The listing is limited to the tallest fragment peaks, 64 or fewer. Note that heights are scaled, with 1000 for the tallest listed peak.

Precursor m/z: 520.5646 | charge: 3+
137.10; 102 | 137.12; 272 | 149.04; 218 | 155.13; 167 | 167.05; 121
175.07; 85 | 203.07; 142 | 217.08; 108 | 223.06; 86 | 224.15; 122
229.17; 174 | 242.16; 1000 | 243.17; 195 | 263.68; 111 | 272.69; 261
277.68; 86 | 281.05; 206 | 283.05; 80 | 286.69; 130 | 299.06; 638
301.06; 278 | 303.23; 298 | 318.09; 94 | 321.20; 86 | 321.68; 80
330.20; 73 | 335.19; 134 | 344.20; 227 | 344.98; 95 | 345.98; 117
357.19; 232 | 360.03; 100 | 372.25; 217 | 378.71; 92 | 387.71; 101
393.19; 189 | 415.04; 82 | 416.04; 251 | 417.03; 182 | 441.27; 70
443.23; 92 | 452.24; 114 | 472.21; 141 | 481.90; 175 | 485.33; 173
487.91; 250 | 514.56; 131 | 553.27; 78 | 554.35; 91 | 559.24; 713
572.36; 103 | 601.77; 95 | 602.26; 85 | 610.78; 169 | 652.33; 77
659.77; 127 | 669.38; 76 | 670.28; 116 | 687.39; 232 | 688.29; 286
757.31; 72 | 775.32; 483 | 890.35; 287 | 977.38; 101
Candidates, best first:
1. R[+10.0083]K[+8.0142]S[+79.9663]LSDSESDDSK[+8.0142] (very strong)
Monoisotopic mass: 1558.6722 Da
Backbone bonds with an ion: 10 of 12
Precursor neutral mass: 1558.672 Da
Residues the ladder does not order: R1-K2, S3-L4
Fragment ions:
242.16 → y2
559.24 → y5
775.32 → y7
303.23 → b2
890.35 → y8
688.29 → y6
137.12 → y1-H2O
487.91 → p-H3PO4 3+
687.39 → b6-H3PO4
357.19 → y3
344.20 → b6-H3PO4 2+
372.25 → b3-H3PO4
243.17 → b4-H3PO4 2+
393.19 → b6 2+
485.33 → b4-H3PO4
610.78 → b11-H3PO4 2+
155.13 → y1
203.07 → int SD
472.21 → y4
514.56 → p-H2O 3+
286.69 → b5-H3PO4 2+
659.77 → b11 2+
224.15 → y2-H2O
670.28 → y6-H2O
452.24 → b8-H3PO4 2+
217.08 → int SE
572.36 → b5-H3PO4
977.38 → y9
387.71 → b7-H3PO4 2+
318.09 → int SDD
175.07 → int SD-CO
602.26 → b10 2+
553.27 → b10-H3PO4 2+
652.33 → b5-H2O
757.31 → y7-H2O

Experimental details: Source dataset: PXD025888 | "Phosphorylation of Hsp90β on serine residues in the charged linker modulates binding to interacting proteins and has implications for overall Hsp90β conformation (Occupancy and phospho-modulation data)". Taxon: Homo sapiens. Instrument of acquisition: Orbitrap Fusion.